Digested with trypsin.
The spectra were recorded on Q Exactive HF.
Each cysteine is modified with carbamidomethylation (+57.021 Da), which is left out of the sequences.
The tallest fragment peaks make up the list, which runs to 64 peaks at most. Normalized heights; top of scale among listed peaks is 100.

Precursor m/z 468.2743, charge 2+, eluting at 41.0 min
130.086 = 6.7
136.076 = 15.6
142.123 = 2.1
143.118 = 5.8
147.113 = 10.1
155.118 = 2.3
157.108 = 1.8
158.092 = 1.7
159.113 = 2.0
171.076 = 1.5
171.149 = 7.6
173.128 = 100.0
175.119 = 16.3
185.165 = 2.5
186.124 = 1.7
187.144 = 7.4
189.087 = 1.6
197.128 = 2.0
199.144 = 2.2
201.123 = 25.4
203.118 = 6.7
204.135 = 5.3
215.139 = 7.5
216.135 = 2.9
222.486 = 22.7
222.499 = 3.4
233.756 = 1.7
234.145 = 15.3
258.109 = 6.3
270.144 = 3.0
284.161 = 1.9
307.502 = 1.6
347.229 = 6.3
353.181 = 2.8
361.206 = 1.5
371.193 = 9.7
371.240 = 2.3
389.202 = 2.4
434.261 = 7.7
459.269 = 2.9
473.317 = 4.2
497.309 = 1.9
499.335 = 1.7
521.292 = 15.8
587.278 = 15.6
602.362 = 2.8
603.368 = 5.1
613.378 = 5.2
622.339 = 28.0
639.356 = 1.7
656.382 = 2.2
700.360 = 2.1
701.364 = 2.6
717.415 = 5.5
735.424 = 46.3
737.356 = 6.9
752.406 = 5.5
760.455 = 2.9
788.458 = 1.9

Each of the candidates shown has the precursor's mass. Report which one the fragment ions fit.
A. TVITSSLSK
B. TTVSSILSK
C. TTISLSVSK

A, i.e. TVITSSLSK. Count the b and y ions that match: 8 for A, 4 for B and 2 for C.

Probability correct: 99%
Fragment matches: y1-NH3 130.086, y1 147.113, internal-TS-H2O 171.076, a2 173.128, internal-IT-CO 187.144, internal-TS 189.087, internal-IT-H2O 197.128, b2 201.123, internal-IT 215.139, y2-H2O 216.135, y2 234.145, y3 347.229, internal-ITSS 389.202, y4 434.261, parent-H2O++ 459.269, y5 521.292, y6 622.339, y7-H2O 717.415, y7 735.424